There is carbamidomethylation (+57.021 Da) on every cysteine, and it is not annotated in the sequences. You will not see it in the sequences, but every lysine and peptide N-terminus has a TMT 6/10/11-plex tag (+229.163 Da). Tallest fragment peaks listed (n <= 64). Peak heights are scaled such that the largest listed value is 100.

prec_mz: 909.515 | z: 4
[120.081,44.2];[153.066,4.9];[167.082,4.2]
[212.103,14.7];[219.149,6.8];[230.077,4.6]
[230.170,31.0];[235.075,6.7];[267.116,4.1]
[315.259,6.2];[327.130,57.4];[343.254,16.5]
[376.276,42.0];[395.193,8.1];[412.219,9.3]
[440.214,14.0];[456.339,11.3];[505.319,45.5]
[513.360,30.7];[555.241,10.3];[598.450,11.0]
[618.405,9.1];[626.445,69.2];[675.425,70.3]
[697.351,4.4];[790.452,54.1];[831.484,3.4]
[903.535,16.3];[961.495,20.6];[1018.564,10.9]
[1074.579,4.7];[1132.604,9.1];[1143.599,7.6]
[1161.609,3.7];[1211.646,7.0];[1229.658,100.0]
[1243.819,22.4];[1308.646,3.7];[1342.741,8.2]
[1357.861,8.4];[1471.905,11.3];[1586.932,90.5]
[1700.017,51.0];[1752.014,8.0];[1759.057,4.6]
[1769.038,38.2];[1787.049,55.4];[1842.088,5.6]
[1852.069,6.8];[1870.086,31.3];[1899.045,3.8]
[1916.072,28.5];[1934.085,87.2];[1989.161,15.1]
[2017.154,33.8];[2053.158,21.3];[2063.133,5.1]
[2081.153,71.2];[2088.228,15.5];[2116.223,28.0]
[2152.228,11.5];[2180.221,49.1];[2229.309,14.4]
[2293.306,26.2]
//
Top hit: ILGIPYKNNDLSM[Oxidation]FVLLPNDIDGLEK
Posterior probability: 99%
Modified residues: oxidation on M13 | Calculated mass: 3634.0300 Da | Share of listed intensity explained: 92% | Bond coverage: 23 of 25 | Observed mass: 3634.031 Da | Order not shown by the fragments: P5-K7
Peak annotations: 376.276 (y(1)); 505.319 (y(2)); 618.405 (y(3)); 675.425 (y(4)); 790.452 (y(5)); 903.535 (y(6)); 1018.564 (y(7)); 1132.604 (y(8)); 1229.658 (y(9)); 1342.741 (y(10)); 343.254 (b(1)); 456.339 (b(2)); 513.360 (b(3)); 626.445 (b(4)); 1243.819 (b(7)); 1357.861 (b(8)); 1471.905 (b(9)); 1586.932 (b(10)); 1700.017 (b(11)); 1787.049 (b(12)); 1934.085 (b(13)); 2081.153 (b(14)); 2180.221 (b(15)); 2293.306 (b(16)); 1211.646 (y(9)-H2O); 1769.038 (b(12)-H2O); 1870.086 (b(13)-CH4SO); 1916.072 (b(13)-H2O); 2017.154 (b(14)-CH4SO); 2063.133 (b(14)-H2O); 2116.223 (b(15)-CH4SO); 2229.309 (b(16)-CH4SO); 315.259 (a(1)); 598.450 (a(4)); 1759.057 (a(12)); 2053.158 (a(14)); 2152.228 (a(15)); 212.103 (PN internal); 230.077 (ND internal); 235.075 (SM[Oxidation] internal); 327.130 (PND internal); 440.214 (LPND internal); 555.241 (PNDID internal); 961.495 (PYKNND internal); 120.081 (Imm-F); 230.170 (whole tag)

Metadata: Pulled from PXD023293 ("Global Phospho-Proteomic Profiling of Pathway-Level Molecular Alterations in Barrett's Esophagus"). Biological source: Homo sapiens. Sample conditions: material: esophageal biopsy; multiplexed: Barrett's esophagus, paired adjacent normal and non-Barrett's control biopsies. The protein sample was treated with trypsin for digestion. Note that the instrument was Q Exactive HF-X. These are deconvoluted peaks, so an ion of higher charge, the precursor included, can appear at its 1+ m/z.